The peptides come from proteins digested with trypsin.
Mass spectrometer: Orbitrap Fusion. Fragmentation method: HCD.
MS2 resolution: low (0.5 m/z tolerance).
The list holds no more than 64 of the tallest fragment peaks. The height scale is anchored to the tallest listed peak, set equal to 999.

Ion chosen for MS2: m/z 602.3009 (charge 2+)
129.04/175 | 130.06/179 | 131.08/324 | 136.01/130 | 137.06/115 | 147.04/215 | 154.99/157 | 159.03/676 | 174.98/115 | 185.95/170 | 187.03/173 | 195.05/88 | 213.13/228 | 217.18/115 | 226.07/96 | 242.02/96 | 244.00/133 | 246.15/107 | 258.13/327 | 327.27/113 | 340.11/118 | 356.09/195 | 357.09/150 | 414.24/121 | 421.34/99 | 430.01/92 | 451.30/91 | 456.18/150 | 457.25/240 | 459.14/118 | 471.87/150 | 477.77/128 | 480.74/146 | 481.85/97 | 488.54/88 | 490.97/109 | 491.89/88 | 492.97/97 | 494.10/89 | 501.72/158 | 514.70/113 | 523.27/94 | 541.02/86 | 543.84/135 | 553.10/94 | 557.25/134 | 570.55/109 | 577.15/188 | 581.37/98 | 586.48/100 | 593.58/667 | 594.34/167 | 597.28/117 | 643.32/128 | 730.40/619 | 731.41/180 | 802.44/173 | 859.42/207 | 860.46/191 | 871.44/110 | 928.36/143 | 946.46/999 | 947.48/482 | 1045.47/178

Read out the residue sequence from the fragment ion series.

Precursor (2+) at m/z 602.3009: neutral mass 1202.587 Da.

The y ions, taken from the C-terminus, build up from water plus a proton (19.018):
y 154.99: +135.97 = an unread stretch
y 242.02: +87.03 = S
y 356.09: +114.07 = N
y 457.25: +101.16 = T
y 643.32: +186.07 = a gap, perhaps W, or A + D, or E + G, or S + V
y 730.40: +87.08 = S
y 859.42: +129.02 = E
y 946.46: +87.04 = S
y 1045.47: +99.01 = V
Mass difference, last y ion to MH+: 158.12 = a gap, perhaps A + S, or G + T

From a start of one proton (1.007), the b ions read from the N-terminal end:
b2 159.03: +158.02 = a gap, perhaps A + S, or G + T
b3 258.13: +99.10 = V

Reading, N- to C-terminus: [158.02 Da]VSES[186.07 Da]TNS[135.97 Da] (unresolved stretches are given as masses).

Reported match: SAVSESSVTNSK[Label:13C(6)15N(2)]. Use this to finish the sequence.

158.02: SA, 158.069 by calculation
186.07: SV, 186.100 by calculation
135.97: K[Label:13C(6)15N(2)], 136.109 by calculation
The peptide's calculated mass is 1202.587 Da.

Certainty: 99%
Explained peaks: 154.99 [y1] | 242.02 [y2] | 356.09 [y3] | 457.25 [y4] | 643.32 [y6] | 730.40 [y7] | 859.42 [y8] | 946.46 [y9] | 1045.47 [y10] | 523.27 [y10^2] | 159.03 [b2] | 258.13 [b3] | 456.18 [b5-H2O] | 131.08 [a2] | 593.58 [precursor-H2O^2] | 731.41 [y7 isotope] | 947.48 [y9 isotope]